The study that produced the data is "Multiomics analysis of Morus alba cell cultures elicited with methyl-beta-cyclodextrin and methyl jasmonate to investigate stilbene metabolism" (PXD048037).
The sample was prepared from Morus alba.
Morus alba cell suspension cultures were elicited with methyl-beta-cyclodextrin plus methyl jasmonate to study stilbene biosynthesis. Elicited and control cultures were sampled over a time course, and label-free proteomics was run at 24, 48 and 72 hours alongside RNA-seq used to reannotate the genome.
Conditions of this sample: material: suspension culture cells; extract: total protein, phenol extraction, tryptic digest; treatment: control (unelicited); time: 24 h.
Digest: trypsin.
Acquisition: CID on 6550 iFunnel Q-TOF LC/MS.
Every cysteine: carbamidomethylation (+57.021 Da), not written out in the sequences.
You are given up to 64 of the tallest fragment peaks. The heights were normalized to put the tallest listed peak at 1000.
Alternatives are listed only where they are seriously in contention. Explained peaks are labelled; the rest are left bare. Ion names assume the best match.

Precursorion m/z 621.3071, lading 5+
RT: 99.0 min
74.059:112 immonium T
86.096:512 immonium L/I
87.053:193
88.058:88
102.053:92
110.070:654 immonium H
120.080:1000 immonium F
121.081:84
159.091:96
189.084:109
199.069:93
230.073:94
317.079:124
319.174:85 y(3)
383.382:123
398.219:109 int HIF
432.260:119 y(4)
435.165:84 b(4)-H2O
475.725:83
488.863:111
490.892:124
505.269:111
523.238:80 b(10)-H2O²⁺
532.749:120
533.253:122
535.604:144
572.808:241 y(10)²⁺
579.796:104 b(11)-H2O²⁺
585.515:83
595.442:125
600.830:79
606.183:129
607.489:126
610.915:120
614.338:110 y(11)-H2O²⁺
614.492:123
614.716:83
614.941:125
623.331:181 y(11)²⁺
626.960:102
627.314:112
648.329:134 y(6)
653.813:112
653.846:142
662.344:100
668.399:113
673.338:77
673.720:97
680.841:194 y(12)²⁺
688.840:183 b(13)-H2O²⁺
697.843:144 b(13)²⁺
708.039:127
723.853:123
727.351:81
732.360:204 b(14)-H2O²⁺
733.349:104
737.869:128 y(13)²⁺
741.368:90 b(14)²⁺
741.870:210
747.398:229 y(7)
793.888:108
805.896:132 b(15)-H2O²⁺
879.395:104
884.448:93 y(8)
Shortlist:
- EGEHVFGVAHIFASFNDTFIHVTDLSGR [60%]
- EGEHVFGVAHIFASFNDTFLHVTDLSGR [25%]
Observed mass: 3101.499 Da